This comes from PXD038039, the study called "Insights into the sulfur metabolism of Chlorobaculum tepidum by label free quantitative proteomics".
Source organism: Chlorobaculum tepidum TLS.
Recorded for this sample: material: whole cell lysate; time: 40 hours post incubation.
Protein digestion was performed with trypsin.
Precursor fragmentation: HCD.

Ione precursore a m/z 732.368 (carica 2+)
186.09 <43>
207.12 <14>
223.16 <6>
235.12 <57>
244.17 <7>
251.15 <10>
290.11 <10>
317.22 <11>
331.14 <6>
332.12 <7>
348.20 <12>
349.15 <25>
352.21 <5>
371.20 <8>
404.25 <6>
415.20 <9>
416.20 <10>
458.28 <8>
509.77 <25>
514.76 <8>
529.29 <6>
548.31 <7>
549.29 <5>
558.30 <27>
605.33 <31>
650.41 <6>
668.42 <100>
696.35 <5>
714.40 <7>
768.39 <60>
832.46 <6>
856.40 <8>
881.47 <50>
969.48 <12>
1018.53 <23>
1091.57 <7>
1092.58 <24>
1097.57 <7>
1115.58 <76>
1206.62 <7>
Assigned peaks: {"y3+ +GLK": 317.22, "y4+ +S": 404.25, "y6+ +GS": 548.31, "y7+ +G": 605.33, "y8+ +Y": 768.39, "y9+ +L": 881.47, "y10+ +H": 1018.53, "y10++": 509.77, "y11+ +P": 1115.58, "y11++": 558.30, "b2+ +NA": 186.09, "b3+ +Y": 349.15, "b6+ +PHL": 696.35, "y11-H2O+": 1097.57, "y11-H2O++": 549.29, "b3-H2O+": 331.14, "b3-NH3+": 332.12, "internal PH-CO": 207.12, "internal HL-CO": 223.16, "internal PH": 235.12, "internal HL": 251.15, "internal PHL": 348.20}
Top candidate: NAYPHLYGGSSGLK
ID confidence: 99%
PTMs: none
Bonds covered: 9 of 13
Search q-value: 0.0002
Species: Chlorobaculum tepidum
Measured neutral mass: 1462.721 Da
Stretches of unproven order: N1-A2, G9-S10, G12-K14